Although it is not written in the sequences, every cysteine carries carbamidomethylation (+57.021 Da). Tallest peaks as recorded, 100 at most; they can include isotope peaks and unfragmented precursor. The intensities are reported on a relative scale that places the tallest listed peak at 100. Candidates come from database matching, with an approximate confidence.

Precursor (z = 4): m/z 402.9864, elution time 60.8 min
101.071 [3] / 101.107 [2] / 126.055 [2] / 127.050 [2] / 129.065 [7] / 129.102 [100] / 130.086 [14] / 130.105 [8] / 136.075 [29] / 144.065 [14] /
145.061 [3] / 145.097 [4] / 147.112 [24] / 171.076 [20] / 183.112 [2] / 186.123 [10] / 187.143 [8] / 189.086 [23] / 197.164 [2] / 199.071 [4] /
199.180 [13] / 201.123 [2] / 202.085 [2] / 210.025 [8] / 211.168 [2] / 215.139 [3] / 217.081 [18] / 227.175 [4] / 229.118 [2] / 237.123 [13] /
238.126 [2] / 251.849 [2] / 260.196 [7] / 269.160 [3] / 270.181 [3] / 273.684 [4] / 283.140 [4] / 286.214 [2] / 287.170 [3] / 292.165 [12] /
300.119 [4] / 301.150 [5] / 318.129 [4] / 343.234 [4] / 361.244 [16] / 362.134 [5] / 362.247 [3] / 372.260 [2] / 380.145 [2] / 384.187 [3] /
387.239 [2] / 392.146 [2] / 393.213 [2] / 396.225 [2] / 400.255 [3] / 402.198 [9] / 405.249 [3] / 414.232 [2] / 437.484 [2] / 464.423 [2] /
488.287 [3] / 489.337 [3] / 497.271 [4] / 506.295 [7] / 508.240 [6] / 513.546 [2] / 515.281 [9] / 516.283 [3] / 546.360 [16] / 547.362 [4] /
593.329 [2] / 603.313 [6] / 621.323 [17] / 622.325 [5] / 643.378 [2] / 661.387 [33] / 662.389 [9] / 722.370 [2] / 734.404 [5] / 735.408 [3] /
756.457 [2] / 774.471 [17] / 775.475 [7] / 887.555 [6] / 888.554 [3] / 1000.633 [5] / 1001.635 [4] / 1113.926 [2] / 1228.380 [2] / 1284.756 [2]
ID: TDTYKLILN[Deamidated]GKTLK
How sure: 99%
PTMs: deamidation on N9
Chemical formula: C73H125N17O23
Theoretical neutral mass: 1607.9134 Da
Intensity explained: 65%
Bonds covered: 11 of 13
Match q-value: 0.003
Protein: Immunoglobulin G-binding protein G (spg, P06654)
Position in protein: 226-239
Protein's organism: Streptococcus sp.
Peak labels: 101.107 [immonium K], 129.102 [y1-H2O], 130.086 [y1-NH3], 130.105 [y1-H2O iso1], 136.075 [immonium Y], 147.112 [y1], 189.086 [a2], 199.071 [b2-H2O], 217.081 [b2], 260.196 [y2], 269.160 [int(GKT-H2O)], 273.684 [y5²⁺], 287.170 [int(GKT)], 300.119 [b3-H2O], 301.150 [int(N[Deamidated]GK)], 318.129 [b3], 343.234 [y3-H2O], 361.244 [y3], 362.134 [int(DTY-H2O)], 362.247 [y3 iso1], 380.145 [int(DTY)], 393.213 [int(TYK)], 400.255 [int(GKTL)], 402.198 [int(N[Deamidated]GKT)], 405.249 [int(YKL)], 414.232 [int(LN[Deamidated]GK)], 489.337 [y4], 506.295 [int(TYKL)], 508.240 [int(DTYK)], 546.360 [y5], 547.362 [y5 iso1], 643.378 [y6-H2O], 661.387 [y6], 662.389 [y6 iso1], 722.370 [b6], 756.457 [y7-H2O], 774.471 [y7], 775.475 [y7 iso1], 887.555 [y8], 888.554 [y8 iso1], 1000.633 [y9], 1001.635 [y9 iso1]

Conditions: This sample is of Homo sapiens origin. Digestion was done with trypsin. The instrument in this experiment was LTQ Orbitrap Elite; ions were fragmented by HCD.